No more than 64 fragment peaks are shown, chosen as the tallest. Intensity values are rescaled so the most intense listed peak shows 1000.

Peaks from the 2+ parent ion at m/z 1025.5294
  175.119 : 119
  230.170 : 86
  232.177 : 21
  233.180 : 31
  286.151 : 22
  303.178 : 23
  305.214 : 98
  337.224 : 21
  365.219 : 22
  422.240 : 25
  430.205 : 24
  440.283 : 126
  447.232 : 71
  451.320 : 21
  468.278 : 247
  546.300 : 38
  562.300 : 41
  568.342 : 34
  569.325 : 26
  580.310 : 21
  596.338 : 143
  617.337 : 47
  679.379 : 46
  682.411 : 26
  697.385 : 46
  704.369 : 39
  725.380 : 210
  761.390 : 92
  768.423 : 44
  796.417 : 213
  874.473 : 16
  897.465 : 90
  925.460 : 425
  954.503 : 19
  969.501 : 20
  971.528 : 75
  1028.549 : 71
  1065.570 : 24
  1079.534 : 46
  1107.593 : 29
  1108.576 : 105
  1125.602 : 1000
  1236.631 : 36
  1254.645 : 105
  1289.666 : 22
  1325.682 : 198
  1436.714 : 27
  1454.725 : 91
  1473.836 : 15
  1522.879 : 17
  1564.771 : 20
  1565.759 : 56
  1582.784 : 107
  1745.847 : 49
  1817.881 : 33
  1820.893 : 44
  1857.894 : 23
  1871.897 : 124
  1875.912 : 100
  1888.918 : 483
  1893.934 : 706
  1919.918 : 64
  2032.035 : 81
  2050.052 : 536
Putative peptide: (+304.21)-YQEAEPGPLGSAVGSQR
Probability correct: 99%
Theoretical neutral mass: 2049.0452 Da | Intensity explained: 69% | Backbone bonds with an ion: 15 of 16
Explained peaks:
  175.119 : 119 (y1)
  230.170 : 86 (?)
  232.177 : 21 (?)
  233.180 : 31 (?)
  286.151 : 22 (y2-NH3)
  303.178 : 23 (y2)
  305.214 : 98 (intact tag)
  337.224 : 21 (?)
  365.219 : 22 (internal PGPL)
  422.240 : 25 (internal PGPLG)
  430.205 : 24 (y4-NH3)
  440.283 : 126 (a1)
  447.232 : 71 (y4)
  451.320 : 21 (?)
  468.278 : 247 (b1)
  546.300 : 38 (y5)
  562.300 : 41 (?)
  568.342 : 34 (a2)
  569.325 : 26 (?)
  580.310 : 21 (?)
  596.338 : 143 (b2)
  617.337 : 47 (y6)
  679.379 : 46 (?)
  682.411 : 26 (?)
  697.385 : 46 (a3)
  704.369 : 39 (y7)
  725.380 : 210 (b3)
  761.390 : 92 (y8)
  768.423 : 44 (a4)
  796.417 : 213 (b4)
  874.473 : 16 (y9)
  897.465 : 90 (a5)
  925.460 : 425 (b5)
  954.503 : 19 (y10-NH3)
  969.501 : 20 (?)
  971.528 : 75 (y10)
  1028.549 : 71 (y11)
  1065.570 : 24 (?)
  1079.534 : 46 (b7)
  1107.593 : 29 (y12-H2O)
  1108.576 : 105 (y12-NH3)
  1125.602 : 1000 (y12)
  1236.631 : 36 (y13-H2O)
  1254.645 : 105 (y13)
  1289.666 : 22 (b9)
  1325.682 : 198 (y14)
  1436.714 : 27 (y15-H2O)
  1454.725 : 91 (y15)
  1473.836 : 15 (?)
  1522.879 : 17 (?)
  1564.771 : 20 (y16-H2O)
  1565.759 : 56 (y16-NH3)
  1582.784 : 107 (y16)
  1745.847 : 49 (?)
  1817.881 : 33 (?)
  1820.893 : 44 (?)
  1857.894 : 23 (?)
  1871.897 : 124 (?)
  1875.912 : 100 (?)
  1888.918 : 483 (?)
  1893.934 : 706 (?)
  1919.918 : 64 (?)
  2032.035 : 81 (?)
  2050.052 : 536 (prec)

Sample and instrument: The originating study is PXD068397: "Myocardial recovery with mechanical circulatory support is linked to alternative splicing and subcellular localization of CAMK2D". Derived from Homo sapiens. For digestion, trypsin was used. The data come from Q Exactive HF-X. Fragment m/z values are singly charged equivalents where a charge could be assigned, and as recorded otherwise.